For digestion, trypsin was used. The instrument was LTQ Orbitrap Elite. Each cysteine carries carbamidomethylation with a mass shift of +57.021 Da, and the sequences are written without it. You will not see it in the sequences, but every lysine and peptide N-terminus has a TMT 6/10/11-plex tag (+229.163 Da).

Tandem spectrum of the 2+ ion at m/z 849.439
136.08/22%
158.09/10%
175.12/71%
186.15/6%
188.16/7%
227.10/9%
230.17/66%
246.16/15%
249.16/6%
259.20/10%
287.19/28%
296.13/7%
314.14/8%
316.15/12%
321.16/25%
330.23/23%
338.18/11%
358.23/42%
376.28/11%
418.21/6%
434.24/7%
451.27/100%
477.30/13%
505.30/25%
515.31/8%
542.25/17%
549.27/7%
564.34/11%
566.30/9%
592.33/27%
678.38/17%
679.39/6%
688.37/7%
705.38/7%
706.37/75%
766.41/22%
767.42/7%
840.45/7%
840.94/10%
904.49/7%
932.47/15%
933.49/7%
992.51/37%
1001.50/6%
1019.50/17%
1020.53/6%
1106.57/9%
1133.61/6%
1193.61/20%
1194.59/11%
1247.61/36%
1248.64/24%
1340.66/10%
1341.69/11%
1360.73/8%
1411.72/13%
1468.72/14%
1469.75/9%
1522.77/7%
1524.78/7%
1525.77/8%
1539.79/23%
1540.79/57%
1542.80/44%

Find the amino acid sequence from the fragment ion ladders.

The precursor at m/z 849.439, charge 2+, has a neutral mass of 1696.863 Da.

The y ladder begins at 19.018 (water plus a proton) and is read from the C-terminus:
y1 175.12: +156.10 = R
y2 338.18: +163.06 = Y
y3 451.27: +113.09 = L/I
y4 566.30: +115.03 = D
y6 766.41: +200.11 = a mass that would fit L/I + S, or T + V
y8 992.51: +226.10 = a mass that would fit E + P
y(n) 1340.66: +348.15 = a gap, not read here
Gap from the last y ion to MH+: 357.21 = a mass that would fit Q, or A + G, after taking off the terminal +229.16

b series, reading in from the N-terminus, initial value a proton (1.007):
b1 287.19: +286.18 = G with the terminal +229.16
b2 358.23: +71.04 = A
b3 505.30: +147.07 = F
b4 592.33: +87.03 = S
b5 706.37: +114.04 = N
b7 932.47: +226.10 = a mass that would fit E + P
b8 1019.50: +87.03 = S
b10 1247.61: +228.11 = a mass that would fit D + L/I, or E + V, or M + P
Subtract the last b ion from the whole peptide (MH+, less water): 432.25 = a gap, not read here

From b 1019.50, y 566.30 and the neutral mass: 113.08 = L/I

Reading, N- to C-terminus: GAFSN[226.10 Da]SLDLYR (unresolved stretches are given as masses). Each L may be isoleucine.

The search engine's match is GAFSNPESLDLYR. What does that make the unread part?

226.10: PE, 226.095 by calculation
Calculated mass 1696.862 Da; observed 1696.863 Da.

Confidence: secure
Identified fragments: 136.08 -> imm(Y); 158.09 -> y1-NH3; 175.12 -> y1; 227.10 -> internal PE; 230.17 -> whole tag; 259.20 -> a1; 287.19 -> b1; 296.13 -> internal PES-H2O; 314.14 -> internal PES; 316.15 -> internal SLD; 321.16 -> y2-NH3; 330.23 -> a2; 338.18 -> y2; 358.23 -> b2; 434.24 -> y3-NH3; 451.27 -> y3; 477.30 -> a3; 505.30 -> b3; 542.25 -> internal PESLD; 549.27 -> y4-NH3; 564.34 -> a4; 566.30 -> y4; 592.33 -> b4; 678.38 -> a5; 688.37 -> b5-H2O; 706.37 -> b5; 766.41 -> y6; 932.47 -> b7; 992.51 -> y8; 1019.50 -> b8; 1247.61 -> b10; 1340.66 -> y11